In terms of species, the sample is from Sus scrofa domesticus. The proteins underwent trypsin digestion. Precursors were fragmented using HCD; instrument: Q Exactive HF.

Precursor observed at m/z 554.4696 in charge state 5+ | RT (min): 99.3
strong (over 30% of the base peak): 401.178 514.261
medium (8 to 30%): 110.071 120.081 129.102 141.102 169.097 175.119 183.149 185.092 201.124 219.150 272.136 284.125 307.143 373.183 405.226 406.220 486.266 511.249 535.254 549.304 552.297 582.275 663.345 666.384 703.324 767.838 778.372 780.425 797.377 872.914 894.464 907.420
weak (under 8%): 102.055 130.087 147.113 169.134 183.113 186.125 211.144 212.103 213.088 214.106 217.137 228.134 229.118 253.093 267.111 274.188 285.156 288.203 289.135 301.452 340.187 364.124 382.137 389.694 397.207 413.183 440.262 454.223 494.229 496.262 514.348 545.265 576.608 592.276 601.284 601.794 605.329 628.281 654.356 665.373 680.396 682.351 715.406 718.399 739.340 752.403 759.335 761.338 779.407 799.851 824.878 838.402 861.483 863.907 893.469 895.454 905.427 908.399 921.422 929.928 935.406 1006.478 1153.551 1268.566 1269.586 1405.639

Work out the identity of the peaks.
{"y1": 147.11, "y2": 307.14, "y4": 535.25, "y5": 663.35, "y6": 778.37, "y6 2+": 389.69, "y7": 907.42, "y8": 1006.48, "y9": 1153.55, "y10": 1268.57, "y11": 1405.64, "y11 2+": 703.32, "y12 2+": 767.84, "y14 2+": 872.91, "y14 3+": 582.28, "y15 2+": 929.93, "b2": 272.14, "b3": 401.18, "b4": 514.26, "b6": 682.35, "b7": 797.38, "y1-H2O": 129.10, "y1-NH3": 130.09, "y2-H2O": 289.14, "y6-NH3": 761.34, "y12-NH3 2+": 759.34, "y14-H2O 2+": 863.91, "y15-NH3 2+": 921.42, "a3": 373.18, "a4": 486.27, "a6": 654.36, "internal PA-CO": 141.10, "internal PA": 169.10, "internal LP-CO": 183.15, "internal DL-CO": 201.12, "internal LP": 211.14, "internal NP": 212.10, "internal LN": 228.13, "internal DL": 229.12, "internal HD": 253.09, "internal EH": 267.11, "internal PAD": 284.13, "internal ELP": 340.19, "internal EHD-H2O": 364.12, "internal EHD": 382.14, "internal LPAD": 397.21, "internal PADLN": 511.25, "internal PLEHD": 592.28, "internal PLEHDF": 739.34, "immonium E": 102.06, "immonium H": 110.07, "immonium F": 120.08}

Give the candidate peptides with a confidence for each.
RDELPADLNPLEHDFVEDKEVC[Carbamidomethyl]K 99%

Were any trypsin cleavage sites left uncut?
The sequence shows 2: after R1 and K19.

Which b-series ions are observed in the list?
b2, b3, b4, b6 and b7.